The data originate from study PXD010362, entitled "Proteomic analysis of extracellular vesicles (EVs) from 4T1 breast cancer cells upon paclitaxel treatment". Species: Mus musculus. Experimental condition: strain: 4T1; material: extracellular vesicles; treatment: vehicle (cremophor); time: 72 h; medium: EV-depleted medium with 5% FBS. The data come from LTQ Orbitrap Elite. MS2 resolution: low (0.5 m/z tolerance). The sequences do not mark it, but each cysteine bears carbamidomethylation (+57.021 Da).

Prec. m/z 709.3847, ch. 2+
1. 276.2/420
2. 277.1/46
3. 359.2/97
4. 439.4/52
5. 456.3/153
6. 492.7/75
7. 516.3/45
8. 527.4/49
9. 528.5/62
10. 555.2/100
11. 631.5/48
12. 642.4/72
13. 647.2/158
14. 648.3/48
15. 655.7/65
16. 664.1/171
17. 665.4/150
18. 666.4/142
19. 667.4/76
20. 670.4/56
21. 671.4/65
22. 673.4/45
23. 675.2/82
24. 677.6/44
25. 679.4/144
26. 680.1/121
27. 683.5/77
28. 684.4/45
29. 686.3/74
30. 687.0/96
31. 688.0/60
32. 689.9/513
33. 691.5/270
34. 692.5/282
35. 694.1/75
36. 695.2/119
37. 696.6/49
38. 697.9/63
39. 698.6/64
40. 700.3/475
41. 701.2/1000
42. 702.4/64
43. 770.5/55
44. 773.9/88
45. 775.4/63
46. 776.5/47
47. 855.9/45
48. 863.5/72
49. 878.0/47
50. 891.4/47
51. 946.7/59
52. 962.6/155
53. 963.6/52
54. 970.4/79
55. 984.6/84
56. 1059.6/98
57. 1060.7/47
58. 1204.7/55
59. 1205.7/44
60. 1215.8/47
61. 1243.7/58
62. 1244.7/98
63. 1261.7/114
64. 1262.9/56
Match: RGLEVSKCEIAR [99%]
Chemical formula: C58H104N20O19S; Calculated monoisotopic mass: 1416.7507 Da; Backbone bonds with an ion: 7 of 11; Order not fixed by the main ion series: L3-E4, C8-E9, I10-R12
Fragment annotation: y3+ (359.2), b4-NH3+ (439.4), b4+ (456.3), a5+ (527.4), b5+ (555.2), b6+ (642.4), y5+ (648.3), prec-H2O++ (700.3), b7+ (770.5), y7+ (863.5), y8+ (962.6), y8+ isotope (963.6), b9+ (1059.6), b9+ isotope (1060.7), y10+ (1204.7), y10+ isotope (1205.7), a11+ (1215.8), y11-NH3+ (1244.7), y11+ (1261.7), y11+ isotope (1262.9)